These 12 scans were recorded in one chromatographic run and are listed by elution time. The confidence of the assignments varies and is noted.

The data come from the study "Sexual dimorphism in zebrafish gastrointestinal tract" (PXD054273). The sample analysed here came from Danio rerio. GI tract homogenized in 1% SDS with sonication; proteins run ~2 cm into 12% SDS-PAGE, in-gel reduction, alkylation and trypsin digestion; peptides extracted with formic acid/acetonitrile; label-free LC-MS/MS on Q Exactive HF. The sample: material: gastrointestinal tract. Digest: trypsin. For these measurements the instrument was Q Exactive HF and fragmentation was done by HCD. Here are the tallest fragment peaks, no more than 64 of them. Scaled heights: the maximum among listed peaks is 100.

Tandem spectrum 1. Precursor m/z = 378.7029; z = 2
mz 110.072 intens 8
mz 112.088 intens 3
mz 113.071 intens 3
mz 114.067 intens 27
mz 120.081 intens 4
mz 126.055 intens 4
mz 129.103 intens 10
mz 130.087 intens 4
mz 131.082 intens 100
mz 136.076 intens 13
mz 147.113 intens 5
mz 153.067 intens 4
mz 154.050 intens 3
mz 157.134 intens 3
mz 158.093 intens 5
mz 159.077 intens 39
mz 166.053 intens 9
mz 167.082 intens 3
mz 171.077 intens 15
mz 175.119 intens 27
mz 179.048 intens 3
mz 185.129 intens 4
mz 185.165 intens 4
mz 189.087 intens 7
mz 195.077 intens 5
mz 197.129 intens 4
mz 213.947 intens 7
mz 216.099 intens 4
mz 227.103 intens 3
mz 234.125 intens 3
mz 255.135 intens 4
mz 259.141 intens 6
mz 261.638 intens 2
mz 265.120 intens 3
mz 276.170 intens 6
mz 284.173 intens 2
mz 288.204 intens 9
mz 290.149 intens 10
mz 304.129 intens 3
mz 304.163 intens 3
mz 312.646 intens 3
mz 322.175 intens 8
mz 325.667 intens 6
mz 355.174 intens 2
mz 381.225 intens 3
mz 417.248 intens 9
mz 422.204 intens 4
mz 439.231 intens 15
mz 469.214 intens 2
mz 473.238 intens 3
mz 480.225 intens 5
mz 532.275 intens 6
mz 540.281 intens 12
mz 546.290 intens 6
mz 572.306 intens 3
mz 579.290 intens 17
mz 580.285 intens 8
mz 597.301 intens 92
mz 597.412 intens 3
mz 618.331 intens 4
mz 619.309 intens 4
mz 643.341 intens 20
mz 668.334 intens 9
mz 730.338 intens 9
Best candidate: not identified

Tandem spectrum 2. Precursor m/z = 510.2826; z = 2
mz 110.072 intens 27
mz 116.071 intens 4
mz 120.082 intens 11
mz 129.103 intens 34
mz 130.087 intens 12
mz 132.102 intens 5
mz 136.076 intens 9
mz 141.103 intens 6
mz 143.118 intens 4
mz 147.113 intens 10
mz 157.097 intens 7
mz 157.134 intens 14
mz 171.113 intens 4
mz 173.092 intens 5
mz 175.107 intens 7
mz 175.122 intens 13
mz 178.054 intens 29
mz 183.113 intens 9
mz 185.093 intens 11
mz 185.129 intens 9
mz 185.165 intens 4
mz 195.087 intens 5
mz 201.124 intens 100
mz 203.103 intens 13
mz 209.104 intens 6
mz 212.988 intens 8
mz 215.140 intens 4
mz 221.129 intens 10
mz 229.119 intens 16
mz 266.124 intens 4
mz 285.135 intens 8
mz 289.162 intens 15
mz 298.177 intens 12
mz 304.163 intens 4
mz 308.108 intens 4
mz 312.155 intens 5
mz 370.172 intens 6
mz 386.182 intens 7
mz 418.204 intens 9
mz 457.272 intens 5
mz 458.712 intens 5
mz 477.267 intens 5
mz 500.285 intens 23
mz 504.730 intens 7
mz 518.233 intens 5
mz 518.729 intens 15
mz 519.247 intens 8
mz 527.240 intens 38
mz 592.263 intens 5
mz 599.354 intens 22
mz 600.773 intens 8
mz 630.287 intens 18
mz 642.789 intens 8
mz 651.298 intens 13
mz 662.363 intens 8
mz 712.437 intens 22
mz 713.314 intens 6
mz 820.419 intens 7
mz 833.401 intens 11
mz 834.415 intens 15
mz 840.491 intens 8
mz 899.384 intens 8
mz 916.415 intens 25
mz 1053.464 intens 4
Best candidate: unknown

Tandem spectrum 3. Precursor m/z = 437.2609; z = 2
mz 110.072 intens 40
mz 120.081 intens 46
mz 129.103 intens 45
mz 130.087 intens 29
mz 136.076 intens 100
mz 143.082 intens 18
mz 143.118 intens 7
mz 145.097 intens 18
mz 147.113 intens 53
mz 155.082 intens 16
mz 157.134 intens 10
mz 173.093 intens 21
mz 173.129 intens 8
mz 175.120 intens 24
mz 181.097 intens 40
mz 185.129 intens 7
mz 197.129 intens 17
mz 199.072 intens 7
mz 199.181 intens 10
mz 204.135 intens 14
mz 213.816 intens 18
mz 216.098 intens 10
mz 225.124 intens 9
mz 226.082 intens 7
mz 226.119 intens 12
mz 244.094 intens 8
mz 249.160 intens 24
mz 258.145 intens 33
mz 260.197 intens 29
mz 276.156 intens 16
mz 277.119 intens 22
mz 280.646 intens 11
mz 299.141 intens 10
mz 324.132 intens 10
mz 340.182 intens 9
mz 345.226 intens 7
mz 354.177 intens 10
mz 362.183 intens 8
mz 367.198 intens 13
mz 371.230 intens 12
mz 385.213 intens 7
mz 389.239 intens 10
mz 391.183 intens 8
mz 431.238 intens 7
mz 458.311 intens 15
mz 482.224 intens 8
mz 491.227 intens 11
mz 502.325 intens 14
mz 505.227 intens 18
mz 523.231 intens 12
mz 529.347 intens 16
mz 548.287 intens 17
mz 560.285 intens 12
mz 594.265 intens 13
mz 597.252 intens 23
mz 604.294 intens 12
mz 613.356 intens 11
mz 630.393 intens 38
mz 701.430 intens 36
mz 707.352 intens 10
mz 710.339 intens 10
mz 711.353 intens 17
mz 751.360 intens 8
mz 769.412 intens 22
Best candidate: ATATALAVR (0.95)
Formula: C37H68N12O12
Calculated monoisotopic mass: 872.5080 Da
Organism: Danio rerio
Residues the ladder does not order: A1-T2, A7-V8
Annotation: 145.10: a2, 155.08: b2-H2O, 173.09: b2, 175.12: y1, 226.12: b3-H2O, 345.23: y3, 458.31: y4, 529.35: y5, 630.39: y6, 701.43: y7

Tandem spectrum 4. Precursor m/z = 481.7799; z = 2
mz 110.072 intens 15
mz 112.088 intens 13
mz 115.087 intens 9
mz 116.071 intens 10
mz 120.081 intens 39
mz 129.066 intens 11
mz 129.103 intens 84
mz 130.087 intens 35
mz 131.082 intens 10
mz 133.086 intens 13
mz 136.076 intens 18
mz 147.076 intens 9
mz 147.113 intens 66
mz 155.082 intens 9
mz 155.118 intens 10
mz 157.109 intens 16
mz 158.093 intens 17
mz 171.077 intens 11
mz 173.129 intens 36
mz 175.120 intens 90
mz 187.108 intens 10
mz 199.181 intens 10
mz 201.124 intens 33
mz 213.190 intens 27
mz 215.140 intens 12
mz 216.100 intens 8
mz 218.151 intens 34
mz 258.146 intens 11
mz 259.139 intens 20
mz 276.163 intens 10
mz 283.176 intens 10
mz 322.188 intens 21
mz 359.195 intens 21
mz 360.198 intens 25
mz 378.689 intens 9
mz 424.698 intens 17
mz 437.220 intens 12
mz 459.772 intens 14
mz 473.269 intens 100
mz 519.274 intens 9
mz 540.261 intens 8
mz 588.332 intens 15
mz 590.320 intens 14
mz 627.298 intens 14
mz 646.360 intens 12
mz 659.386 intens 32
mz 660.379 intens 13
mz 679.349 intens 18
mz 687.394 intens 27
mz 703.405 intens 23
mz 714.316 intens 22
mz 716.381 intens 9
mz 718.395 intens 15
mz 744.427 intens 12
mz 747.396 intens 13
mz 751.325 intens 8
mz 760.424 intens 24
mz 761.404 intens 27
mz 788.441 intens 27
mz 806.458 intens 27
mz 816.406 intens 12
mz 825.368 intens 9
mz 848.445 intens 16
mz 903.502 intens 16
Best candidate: RFNVAVTR (0.75); something unlisted (0.25)
Annotation: 112.09: imm. R-NH3, 120.08: imm. F, 157.11: y1-H2O, 158.09: y1-NH3, 175.12: y1, 259.14: y2-NH3, 276.16: y2, 473.27: prec-NH3++, 588.33: b5, 659.39: y6, 687.39: b6, 788.44: b7, 806.46: y7

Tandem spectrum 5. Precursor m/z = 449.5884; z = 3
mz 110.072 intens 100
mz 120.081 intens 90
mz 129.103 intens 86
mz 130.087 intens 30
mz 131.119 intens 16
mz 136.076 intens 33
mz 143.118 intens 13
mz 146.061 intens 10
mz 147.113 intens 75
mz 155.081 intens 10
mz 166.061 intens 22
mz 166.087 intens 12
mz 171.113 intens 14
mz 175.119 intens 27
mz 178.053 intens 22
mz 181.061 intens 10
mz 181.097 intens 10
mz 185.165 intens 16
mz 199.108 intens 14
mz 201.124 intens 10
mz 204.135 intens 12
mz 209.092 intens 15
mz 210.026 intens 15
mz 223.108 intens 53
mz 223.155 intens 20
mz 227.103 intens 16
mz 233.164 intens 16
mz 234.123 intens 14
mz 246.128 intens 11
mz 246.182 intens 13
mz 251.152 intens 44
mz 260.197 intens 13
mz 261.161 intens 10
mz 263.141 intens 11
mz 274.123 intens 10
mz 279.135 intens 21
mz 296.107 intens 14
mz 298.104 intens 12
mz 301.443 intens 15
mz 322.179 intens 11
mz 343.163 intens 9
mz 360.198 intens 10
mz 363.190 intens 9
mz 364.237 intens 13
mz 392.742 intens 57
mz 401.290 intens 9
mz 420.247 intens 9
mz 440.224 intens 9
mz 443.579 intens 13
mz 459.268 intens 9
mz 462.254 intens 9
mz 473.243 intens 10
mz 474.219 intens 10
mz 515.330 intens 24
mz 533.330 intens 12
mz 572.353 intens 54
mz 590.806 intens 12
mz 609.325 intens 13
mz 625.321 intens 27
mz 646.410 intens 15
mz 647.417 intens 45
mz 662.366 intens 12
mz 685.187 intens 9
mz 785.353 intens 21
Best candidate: no peptide assigned

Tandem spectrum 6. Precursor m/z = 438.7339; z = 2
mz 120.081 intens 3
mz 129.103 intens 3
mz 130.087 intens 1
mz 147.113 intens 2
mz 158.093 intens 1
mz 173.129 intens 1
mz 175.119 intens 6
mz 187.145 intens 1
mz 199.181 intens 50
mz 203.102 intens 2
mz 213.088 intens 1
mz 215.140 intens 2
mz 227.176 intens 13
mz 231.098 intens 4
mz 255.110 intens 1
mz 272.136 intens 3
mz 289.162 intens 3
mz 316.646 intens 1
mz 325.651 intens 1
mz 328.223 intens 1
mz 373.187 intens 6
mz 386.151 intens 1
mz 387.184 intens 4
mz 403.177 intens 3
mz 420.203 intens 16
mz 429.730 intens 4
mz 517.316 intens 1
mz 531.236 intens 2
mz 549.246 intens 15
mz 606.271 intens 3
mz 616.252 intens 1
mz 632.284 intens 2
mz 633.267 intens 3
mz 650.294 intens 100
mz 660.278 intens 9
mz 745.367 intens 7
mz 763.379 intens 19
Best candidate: LLTEMNR (0.95)
Formula: C36H65N11O12S
Calculated monoisotopic mass: 875.4535 Da
Organism: Danio rerio
Residues the ladder does not order: none
Annotation: 158.09: y1-NH3, 175.12: y1, 187.15: int(LT-CO), 199.18: a2, 203.10: int(TE-CO), 213.09: int(TE-H2O), 215.14: int(LT), 227.18: b2, 231.10: int(TE), 272.14: y2-NH3, 289.16: y2, 316.65: y5-H2O++, 325.65: y5++, 328.22: b3, 373.19: y6-H2O++, 403.18: y3-NH3, 420.20: y3, 429.73: prec-H2O++, 531.24: y4-H2O, 549.25: y4, 632.28: y5-H2O, 633.27: y5-NH3, 650.29: y5, 745.37: y6-H2O, 763.38: y6

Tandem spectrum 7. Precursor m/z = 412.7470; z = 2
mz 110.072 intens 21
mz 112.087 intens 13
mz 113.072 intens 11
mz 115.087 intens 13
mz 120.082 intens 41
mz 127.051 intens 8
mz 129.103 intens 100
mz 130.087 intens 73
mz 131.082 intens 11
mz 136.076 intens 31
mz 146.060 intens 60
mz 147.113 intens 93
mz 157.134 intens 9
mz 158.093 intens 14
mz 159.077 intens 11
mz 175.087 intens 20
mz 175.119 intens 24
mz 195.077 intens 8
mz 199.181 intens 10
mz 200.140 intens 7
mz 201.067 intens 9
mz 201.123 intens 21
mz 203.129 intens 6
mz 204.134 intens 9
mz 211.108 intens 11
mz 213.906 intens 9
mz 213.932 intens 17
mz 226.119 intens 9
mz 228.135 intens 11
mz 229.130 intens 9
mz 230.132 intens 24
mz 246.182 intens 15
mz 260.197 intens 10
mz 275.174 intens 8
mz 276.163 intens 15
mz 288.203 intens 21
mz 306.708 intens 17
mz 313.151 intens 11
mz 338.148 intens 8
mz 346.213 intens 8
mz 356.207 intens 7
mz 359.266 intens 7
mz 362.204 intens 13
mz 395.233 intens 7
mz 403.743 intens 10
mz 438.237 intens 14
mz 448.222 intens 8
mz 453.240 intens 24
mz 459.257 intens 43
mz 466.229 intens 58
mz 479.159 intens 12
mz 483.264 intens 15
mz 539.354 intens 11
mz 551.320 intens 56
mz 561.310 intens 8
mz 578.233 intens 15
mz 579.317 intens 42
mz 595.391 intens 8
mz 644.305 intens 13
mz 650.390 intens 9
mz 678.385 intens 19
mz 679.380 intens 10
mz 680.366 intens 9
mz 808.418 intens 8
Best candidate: no reliable match

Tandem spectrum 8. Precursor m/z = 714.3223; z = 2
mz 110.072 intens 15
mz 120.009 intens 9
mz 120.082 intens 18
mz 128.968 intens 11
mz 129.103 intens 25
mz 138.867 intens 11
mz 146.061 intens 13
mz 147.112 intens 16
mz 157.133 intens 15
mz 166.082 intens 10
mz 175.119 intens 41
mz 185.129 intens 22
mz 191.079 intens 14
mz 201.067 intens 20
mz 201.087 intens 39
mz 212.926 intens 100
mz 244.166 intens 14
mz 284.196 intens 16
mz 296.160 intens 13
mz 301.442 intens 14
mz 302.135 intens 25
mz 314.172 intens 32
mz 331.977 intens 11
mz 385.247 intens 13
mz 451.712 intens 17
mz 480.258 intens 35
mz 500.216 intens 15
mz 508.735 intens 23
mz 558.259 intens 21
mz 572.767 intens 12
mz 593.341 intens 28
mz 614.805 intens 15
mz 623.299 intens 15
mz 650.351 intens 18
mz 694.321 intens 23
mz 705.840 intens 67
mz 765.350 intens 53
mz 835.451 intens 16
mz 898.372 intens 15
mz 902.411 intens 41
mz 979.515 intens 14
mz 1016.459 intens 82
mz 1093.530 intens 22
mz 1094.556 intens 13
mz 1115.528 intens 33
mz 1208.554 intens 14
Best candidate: no reliable match
Several fragments fit a peptide of similar m/z: EALVNHAEAFGDR (2+), giving 175.12: y1, 201.09: b2, 314.17: b3, 765.35: y7, 902.41: y8, 1016.46: y9, 1115.53: y10

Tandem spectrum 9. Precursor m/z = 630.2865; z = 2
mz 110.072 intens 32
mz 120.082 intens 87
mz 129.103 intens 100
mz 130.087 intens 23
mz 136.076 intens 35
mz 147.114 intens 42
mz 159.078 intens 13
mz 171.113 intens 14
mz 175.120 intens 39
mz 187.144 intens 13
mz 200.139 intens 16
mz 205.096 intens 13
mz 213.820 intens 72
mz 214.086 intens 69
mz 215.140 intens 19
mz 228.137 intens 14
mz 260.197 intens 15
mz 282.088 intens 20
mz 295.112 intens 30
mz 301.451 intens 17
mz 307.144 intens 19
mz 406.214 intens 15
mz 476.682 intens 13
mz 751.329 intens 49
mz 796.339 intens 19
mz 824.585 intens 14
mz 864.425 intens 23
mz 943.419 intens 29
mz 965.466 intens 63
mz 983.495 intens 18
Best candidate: FM[Oxidation]TLTDEVC[Carbamidomethyl]K (0.95)
Formula: C53H86N12O19S2
Calculated monoisotopic mass: 1258.5574 Da
Organism: Danio rerio
Residues the ladder does not order: F1-M2, T5-E7
Annotation: 120.08: imm. F, 129.10: y1-H2O, 130.09: y1-NH3, 147.11: y1, 295.11: b2, 307.14: y2, 406.21: y3, 751.33: y6, 864.43: y7, 965.47: y8

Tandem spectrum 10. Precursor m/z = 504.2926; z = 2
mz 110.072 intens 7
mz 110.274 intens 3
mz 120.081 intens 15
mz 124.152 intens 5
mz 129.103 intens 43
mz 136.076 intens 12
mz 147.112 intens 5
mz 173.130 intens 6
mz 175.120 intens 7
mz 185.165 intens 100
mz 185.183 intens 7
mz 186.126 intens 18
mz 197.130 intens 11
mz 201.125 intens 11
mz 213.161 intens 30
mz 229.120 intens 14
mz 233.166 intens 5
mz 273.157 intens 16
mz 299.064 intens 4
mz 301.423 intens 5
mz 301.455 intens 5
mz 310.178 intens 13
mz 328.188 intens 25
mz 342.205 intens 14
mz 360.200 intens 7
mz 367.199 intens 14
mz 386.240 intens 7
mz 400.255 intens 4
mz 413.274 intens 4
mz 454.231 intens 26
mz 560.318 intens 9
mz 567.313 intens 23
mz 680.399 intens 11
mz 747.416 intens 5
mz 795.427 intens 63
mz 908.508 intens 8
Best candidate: VIDEKIYK (0.85); something unlisted (0.15)
Formula: C47H78N10O14
Calculated monoisotopic mass: 1006.5699 Da
Organism: Danio rerio
Residues the ladder does not order: E4-I6
Annotation: 129.10: y1-H2O, 136.08: imm. Y, 147.11: y1, 185.17: a2, 201.13: int(ID-CO), 213.16: b2, 229.12: int(ID), 310.18: y2, 328.19: b3, 567.31: b5-H2O, 680.40: y5, 795.43: y6, 908.51: y7

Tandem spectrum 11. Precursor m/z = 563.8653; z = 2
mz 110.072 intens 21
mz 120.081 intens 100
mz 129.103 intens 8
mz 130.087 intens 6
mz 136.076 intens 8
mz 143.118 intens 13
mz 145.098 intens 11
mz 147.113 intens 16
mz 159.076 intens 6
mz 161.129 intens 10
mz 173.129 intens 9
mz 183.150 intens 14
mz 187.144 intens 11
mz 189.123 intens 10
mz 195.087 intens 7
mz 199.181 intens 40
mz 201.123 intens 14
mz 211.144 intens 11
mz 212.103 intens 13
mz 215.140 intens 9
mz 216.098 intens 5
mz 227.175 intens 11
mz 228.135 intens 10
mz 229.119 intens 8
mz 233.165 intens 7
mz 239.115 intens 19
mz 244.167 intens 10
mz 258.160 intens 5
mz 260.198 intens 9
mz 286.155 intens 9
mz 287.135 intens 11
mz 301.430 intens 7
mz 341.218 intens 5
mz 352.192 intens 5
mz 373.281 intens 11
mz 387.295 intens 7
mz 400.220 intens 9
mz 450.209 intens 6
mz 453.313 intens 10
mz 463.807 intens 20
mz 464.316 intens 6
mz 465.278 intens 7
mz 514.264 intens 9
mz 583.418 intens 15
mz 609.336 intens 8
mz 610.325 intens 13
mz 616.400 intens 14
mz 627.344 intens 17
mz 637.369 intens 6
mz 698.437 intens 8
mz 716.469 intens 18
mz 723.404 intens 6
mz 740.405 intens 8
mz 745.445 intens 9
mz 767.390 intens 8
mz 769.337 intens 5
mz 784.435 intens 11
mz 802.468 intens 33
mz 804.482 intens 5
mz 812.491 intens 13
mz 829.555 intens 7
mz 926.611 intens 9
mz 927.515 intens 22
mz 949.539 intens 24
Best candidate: LSPIVILFPK (0.75); something unlisted (0.25)
Annotation: 120.08: imm. F, 129.10: y1-H2O, 130.09: y1-NH3, 147.11: y1, 173.13: a2, 201.12: b2, 244.17: y2, 463.81: y8++, 716.47: y6, 829.56: y7, 926.61: y8
Probable co-eluting peptide: TANINLLFGEGSVILK (3+), giving 260.20: y2, 287.14: b3, 373.28: y3, 400.22: b4, 514.26: b5, 616.40: y6, 627.34: b6, 745.45: y7, 802.47: y8, 949.54: y9

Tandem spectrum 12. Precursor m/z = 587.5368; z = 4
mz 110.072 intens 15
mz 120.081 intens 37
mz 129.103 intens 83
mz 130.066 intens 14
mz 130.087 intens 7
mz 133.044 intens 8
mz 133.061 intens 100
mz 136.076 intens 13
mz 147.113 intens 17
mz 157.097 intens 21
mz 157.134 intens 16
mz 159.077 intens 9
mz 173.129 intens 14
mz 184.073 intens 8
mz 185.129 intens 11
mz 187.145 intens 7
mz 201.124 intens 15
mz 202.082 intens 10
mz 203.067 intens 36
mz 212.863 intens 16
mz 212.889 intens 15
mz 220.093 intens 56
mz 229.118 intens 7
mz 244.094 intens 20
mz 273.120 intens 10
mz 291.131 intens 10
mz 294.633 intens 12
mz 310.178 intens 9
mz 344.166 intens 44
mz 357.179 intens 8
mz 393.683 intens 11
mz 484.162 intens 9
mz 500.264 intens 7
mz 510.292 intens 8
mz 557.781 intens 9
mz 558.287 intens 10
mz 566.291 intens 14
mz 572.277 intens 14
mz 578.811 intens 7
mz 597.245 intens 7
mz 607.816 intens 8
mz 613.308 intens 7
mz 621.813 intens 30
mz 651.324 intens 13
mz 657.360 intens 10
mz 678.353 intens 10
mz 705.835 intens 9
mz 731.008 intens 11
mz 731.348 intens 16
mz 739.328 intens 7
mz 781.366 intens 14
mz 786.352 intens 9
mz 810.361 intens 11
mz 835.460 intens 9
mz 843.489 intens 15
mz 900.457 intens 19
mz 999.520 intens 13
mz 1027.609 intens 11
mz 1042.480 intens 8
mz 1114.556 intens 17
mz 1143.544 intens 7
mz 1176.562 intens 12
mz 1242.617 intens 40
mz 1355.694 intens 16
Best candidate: no peptide assigned
Several fragments fit a peptide of similar m/z: VTELRDWVDQILASN (3+), giving 133.06: y1, 201.12: b2, 220.09: y2, 291.13: y3, 900.46: b7, 999.52: b8, 1114.56: b9, 1242.62: b10, 1355.69: b11